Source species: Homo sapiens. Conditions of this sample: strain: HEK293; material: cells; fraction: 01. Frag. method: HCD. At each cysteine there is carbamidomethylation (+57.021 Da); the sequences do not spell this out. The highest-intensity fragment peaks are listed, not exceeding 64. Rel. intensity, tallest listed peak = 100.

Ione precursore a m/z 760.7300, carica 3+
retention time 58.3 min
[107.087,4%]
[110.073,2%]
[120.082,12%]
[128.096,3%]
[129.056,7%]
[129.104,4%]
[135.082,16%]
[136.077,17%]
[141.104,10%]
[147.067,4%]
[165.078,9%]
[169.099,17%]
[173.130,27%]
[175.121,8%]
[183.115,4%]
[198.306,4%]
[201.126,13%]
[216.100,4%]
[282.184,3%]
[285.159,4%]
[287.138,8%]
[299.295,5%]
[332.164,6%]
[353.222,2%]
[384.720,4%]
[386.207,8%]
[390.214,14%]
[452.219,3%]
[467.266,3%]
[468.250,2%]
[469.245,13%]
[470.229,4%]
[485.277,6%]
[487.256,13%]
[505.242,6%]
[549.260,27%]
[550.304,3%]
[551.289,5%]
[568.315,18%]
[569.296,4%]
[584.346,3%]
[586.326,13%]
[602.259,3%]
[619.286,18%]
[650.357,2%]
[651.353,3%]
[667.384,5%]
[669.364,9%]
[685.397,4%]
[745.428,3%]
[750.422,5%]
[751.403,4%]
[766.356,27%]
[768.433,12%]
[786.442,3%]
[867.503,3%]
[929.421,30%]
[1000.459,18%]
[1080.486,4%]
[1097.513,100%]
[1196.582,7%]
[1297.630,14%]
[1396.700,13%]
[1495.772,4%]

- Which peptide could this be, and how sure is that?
  LGKTVTNAVVTVPAYFNDSQR
Confidence: 90%

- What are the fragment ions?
  120.082 is Imm-F, 136.077 is Imm-Y, 141.104 is b3-18^2, 169.099 is internal PA, 173.130 is internal TV-28, 175.121 is y1, 183.115 is internal TV-18, 201.126 is internal TV, 216.100 is internal TN, 282.184 is b3-17, 285.159 is internal NAV, 287.138 is internal TNA, 332.164 is internal PAY, 384.720 is b8-17^2, 386.207 is internal VTNA, 390.214 is y3, 505.242 is y4, 549.260 is y9^2, 602.259 is y5-17, 619.286 is y5, 766.356 is y6, 768.433 is b8-17, 867.503 is b9-17, 929.421 is y7, 1000.459 is y8, 1080.486 is y9-17, 1097.513 is y9, 1196.582 is y10, 1297.630 is y11, 1396.700 is y12, 1495.772 is y13

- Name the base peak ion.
  Identity of m/z 1097.513: y9 - the last 9 residues (PAYFNDSQR), charge 1+.

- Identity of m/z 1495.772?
  Peak at m/z 1495.772, assigned y13: the last 13 residues (VVTVPAYFNDSQR), charge 1+.

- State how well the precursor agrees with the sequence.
  Error in ppm: -10.0 (calculated m/z 760.7376).

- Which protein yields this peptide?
  Heat shock cognate 71 kDa protein (HSPA8, P11142), residues 135 to 155.